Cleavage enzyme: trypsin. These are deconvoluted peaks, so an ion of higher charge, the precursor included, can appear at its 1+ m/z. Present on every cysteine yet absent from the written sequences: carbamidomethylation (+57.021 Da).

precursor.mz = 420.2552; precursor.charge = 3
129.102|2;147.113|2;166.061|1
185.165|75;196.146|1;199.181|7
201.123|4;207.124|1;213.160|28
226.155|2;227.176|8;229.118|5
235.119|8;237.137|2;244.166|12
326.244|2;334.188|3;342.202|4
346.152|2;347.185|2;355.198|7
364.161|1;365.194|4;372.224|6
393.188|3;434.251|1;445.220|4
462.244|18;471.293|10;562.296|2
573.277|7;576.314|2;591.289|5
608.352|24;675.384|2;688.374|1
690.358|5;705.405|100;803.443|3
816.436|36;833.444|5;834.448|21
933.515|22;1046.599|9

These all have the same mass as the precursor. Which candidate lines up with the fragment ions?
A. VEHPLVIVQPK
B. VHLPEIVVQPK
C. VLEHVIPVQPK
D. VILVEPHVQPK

Answer: D

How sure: firm
Fragment ions: y1 147.113, y2 244.166, y3 372.224, y4 471.293, y5 608.352, y6 705.405, y7 834.448, y8 933.515, y9 1046.599, b2 213.160, b3 326.244, y1-H2O 129.102, y2-H2O 226.155, y3-NH3 355.198, y6-NH3 688.374, y7-H2O 816.436, a2 185.165, int IL-CO 199.181, int VE-CO 201.123, int PH-CO 207.124, int IL 227.176, int VE 229.118, int PH 235.119, int HV 237.137, int PHV 334.188, int LVE 342.202, int EPH-H2O 346.152, int EPH 364.161, int HVQ 365.194, int PHVQ 462.244